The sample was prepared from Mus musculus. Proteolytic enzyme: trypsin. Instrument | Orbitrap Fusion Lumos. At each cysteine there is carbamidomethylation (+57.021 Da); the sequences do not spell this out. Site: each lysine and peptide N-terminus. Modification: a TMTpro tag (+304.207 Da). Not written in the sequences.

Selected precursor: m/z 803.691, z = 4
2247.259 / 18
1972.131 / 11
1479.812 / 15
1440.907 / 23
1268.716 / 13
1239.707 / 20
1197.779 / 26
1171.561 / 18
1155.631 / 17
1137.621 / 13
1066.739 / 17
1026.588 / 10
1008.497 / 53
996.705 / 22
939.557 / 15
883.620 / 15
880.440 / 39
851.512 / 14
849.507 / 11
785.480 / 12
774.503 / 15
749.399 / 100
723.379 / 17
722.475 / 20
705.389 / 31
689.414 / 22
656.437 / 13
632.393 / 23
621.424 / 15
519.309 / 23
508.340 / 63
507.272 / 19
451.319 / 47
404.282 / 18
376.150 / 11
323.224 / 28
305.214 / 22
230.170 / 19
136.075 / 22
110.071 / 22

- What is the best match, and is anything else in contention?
  SDLEMQYETLQEELMALKK [99%]

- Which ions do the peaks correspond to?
  immonium Y	136.075
tag ion	305.214
y1	451.319
b2	507.272
y6 2+	656.437
b4	749.399
y8 2+	785.480
y9 2+	849.507
b5	880.440
y2	883.620
y3	996.705
b6	1008.497
b7	1171.561
y7	1440.907

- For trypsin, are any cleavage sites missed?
  Yes: after K18 (1 in all).

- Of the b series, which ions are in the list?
  b2, b4, b5, b6 and b7.

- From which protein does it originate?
  Keratin, type I cytoskeletal 9 (KRT9, P35527, Homo sapiens), residues 272 to 290.